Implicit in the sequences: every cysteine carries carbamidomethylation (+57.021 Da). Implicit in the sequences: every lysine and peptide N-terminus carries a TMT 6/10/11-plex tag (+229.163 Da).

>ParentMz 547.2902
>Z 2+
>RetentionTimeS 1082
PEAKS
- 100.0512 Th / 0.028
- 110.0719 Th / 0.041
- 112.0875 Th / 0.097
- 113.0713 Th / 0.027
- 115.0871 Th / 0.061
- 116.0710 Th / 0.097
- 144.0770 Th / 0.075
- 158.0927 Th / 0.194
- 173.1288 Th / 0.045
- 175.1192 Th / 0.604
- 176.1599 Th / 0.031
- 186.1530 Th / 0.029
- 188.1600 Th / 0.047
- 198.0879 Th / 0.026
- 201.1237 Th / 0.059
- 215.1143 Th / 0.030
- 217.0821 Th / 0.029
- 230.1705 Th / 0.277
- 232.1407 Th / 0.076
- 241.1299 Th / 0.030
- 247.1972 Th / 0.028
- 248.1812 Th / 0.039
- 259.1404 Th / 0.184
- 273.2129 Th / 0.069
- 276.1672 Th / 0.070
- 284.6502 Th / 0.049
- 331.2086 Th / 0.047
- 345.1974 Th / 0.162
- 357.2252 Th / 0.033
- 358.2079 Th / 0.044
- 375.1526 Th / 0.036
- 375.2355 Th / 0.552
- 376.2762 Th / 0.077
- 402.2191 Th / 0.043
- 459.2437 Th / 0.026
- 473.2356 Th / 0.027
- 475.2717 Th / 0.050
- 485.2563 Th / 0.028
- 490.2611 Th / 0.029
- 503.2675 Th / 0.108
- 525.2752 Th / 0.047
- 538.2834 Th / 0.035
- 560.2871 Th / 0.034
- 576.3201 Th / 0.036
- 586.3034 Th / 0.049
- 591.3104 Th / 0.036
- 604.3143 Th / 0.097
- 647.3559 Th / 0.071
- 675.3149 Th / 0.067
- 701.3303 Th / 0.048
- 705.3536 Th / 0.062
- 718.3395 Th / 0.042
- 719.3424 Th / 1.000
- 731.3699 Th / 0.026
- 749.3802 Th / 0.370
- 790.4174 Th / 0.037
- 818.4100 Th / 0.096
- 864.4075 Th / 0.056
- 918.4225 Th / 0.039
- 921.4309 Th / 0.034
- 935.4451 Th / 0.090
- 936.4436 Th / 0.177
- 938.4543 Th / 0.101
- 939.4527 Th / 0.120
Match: DGTTDVTR (prob. 0.99)
Elemental formula: C41[13C]4H77N12[15N]O18 | Protein match: Xaa-Pro aminopeptidase 1 (Xpnpep1, Q6P1B1) | Species: Mus musculus
Peak assignments:
immonium R-17	112.09
y1-17	158.09
internal-VT-28	173.13
y1	175.12
internal-VT	201.12
internal-TD	217.08
intact tag	230.17
y2-17	259.14
y2	276.17
b1	345.20
y3-18	357.23
y3-17	358.21
internal-GTTD	375.15
y3	375.24
b2	402.22
y4-17	473.24
a3	475.27
b3-18	485.26
y4	490.26
b3	503.27
prec-18^2	538.28
a4	576.32
b4-18	586.30
y5	591.31
b4	604.31
b5-18	701.33
b5	719.34
y7-18	731.37
y7	749.38
a6	790.42
b6	818.41

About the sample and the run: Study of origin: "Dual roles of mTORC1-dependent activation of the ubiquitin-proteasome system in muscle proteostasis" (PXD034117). Derived from Mus musculus. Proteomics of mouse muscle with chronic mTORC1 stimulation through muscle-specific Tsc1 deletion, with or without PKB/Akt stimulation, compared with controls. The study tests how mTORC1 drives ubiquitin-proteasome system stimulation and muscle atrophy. Conditions of this sample: material: skeletal muscle. The protein sample was treated with trypsin for digestion. The instrument used was Q Exactive HF.